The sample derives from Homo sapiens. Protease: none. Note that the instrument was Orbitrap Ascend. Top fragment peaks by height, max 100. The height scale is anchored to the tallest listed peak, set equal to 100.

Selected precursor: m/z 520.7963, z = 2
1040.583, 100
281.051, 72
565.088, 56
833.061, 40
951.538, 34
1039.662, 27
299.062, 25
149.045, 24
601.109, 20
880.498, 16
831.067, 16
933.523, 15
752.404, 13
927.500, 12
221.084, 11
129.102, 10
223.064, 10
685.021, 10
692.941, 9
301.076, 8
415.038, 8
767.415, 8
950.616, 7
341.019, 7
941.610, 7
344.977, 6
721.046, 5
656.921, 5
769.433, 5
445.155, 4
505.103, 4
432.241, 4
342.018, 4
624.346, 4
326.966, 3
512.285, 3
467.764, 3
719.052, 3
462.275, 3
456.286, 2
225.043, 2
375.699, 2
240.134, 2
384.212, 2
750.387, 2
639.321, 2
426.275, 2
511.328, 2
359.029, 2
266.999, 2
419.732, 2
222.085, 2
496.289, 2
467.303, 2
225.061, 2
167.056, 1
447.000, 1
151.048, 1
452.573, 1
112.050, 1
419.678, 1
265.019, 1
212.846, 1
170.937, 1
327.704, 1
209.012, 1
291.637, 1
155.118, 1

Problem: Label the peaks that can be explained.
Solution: {"927.50": "y8", "496.29": "b4", "624.35": "b5", "752.40": "b6", "880.50": "b7", "951.54": "b8", "240.13": "b4-17^2+", "432.24": "b7-17^2+", "933.52": "b8-18", "512.29": "p-17^2+", "1040.58": "p"}

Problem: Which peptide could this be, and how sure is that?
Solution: IPREQQKAA (very high)